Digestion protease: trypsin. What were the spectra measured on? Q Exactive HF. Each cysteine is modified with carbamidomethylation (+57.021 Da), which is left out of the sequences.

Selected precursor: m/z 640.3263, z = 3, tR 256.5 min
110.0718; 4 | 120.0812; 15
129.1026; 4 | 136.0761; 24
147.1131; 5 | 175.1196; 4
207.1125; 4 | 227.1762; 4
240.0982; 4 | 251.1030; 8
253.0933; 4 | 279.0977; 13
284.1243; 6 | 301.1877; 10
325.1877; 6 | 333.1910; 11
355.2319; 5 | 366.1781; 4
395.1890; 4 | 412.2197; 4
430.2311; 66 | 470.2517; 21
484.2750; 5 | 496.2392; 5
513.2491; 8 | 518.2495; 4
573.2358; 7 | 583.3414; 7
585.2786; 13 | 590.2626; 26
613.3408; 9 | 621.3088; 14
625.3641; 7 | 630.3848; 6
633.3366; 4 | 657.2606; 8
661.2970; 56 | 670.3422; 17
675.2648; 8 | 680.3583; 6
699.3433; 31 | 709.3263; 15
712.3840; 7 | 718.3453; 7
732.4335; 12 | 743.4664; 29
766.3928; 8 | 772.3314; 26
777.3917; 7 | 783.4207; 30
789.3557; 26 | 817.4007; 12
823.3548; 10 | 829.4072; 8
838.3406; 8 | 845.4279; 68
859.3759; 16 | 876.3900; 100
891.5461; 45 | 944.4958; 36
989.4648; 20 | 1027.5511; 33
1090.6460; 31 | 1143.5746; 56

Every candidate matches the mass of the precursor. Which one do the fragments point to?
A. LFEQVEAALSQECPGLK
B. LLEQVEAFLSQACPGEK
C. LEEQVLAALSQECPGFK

B

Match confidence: 0.99
Labelled peaks: 120.0812 imm F, 129.1026 y1-H2O, 147.1131 y1, 227.1762 b2, 284.1243 PGE internal, 395.1890 y7²⁺, 412.2197 y4-H2O, 430.2311 y4, 484.2750 b4, 573.2358 y5-NH3, 583.3414 b5, 590.2626 y5, 661.2970 y6, 712.3840 b6, 718.3453 y13²⁺, 766.3928 b7-NH3, 772.3314 y7-NH3, 783.4207 b7, 789.3557 y7, 859.3759 y8-NH3, 876.3900 y8, 989.4648 y9